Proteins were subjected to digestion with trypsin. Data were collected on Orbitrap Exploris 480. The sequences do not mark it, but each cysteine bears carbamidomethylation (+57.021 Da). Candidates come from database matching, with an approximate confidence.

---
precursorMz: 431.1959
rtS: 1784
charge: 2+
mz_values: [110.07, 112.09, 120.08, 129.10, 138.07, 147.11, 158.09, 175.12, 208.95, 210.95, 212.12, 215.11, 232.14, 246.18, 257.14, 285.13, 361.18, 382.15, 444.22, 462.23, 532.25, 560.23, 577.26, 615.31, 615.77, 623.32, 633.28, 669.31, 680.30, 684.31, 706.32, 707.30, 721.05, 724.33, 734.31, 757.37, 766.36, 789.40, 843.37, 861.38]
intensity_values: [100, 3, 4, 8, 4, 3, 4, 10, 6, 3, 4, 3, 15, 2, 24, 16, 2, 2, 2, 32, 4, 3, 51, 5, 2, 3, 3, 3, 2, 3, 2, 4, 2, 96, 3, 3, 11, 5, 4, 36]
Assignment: HFDTEGR (confident)
Modifications: none
Share of listed intensity explained: 83%
Bonds covered: 6 of 6
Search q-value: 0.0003
Residues the ladder does not order: none
Peaks accounted for:
Imm-H 110.07
Imm-R-NH3 112.09
Imm-F 120.08
y1-NH3 158.09
y1 175.12
y2-NH3 215.11
y2 232.14
a2 257.14
b2 285.13
y3 361.18
b3-H2O 382.15
y4-H2O 444.22
y4 462.23
y5-NH3 560.23
y5 577.26
y6-H2O 706.32
y6-NH3 707.30
y6 724.33
parent 861.38